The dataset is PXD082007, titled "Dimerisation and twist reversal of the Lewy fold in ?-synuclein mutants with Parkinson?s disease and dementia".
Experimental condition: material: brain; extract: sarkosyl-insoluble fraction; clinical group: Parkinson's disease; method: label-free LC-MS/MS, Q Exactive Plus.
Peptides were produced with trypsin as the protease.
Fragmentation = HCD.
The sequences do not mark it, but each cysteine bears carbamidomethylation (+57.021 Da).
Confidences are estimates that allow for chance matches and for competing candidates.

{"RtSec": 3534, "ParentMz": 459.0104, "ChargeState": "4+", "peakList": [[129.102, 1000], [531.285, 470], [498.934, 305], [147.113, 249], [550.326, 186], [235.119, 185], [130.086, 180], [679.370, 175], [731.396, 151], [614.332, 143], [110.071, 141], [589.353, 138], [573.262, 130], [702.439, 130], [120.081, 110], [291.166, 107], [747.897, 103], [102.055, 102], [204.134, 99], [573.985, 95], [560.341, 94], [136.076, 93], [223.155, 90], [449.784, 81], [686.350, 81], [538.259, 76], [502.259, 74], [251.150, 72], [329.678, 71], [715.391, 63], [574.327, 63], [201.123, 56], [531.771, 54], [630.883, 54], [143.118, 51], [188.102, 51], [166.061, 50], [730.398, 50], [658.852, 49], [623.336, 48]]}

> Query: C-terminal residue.
Residue: lysine (K).

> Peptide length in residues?
It contains 16 residues.

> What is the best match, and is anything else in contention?
LKPHEEPLRSEILSGK, 99%

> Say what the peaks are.
imm E at 102.055, imm H at 110.071, y1-H2O at 129.102, y1-NH3 at 130.086, y1 at 147.113, internal-LS at 201.123, y2 at 204.134, internal-PH at 235.119, y3 at 291.166, y13³⁺ at 498.934, y14³⁺ at 531.285, y10²⁺ at 550.326, y15³⁺ at 573.985, b11²⁺ at 658.852, y12²⁺ at 679.370, b12²⁺ at 715.391, y13²⁺ at 747.897

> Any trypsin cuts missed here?
Yes: after R9 (1 in all).

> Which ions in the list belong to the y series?
y1, y2, y3, y10, y12, y13, y14 and y15.